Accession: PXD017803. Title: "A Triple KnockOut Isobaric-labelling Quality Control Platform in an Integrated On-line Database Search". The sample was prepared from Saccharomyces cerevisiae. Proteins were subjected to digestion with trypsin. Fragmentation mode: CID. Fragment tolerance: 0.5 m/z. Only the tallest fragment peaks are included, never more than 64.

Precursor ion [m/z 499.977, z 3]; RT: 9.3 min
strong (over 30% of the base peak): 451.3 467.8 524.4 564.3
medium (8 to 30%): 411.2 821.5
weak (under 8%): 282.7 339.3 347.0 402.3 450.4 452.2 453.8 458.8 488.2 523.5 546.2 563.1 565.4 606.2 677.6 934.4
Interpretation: (itraq8)-ATESQIIK(itraq8)
Posterior probability: 99%
Other candidates: none
Formula: C52[13C]14H116N16[15N]2O20; Explained intensity: 96%; Source protein: Zuotin (ZUO1, P32527); Position in protein: 111-118; Organism: Saccharomyces cerevisiae; Precursor neutral mass: 1496.909 Da; Residues the ladder does not order: A1-E3, S4-Q5
Annotated peaks:
mz,ion
467.8,b6++
524.4,b7++
564.3,y2+
451.3,y1+
821.5,b5+
411.2,b5++
339.3,y3++
282.7,y2++
565.4,y2+ M+1
402.3,b5-H2O++
452.2,y1+ M+1
677.6,y3+
934.4,b6+
606.2,b3+
458.8,b6-H2O++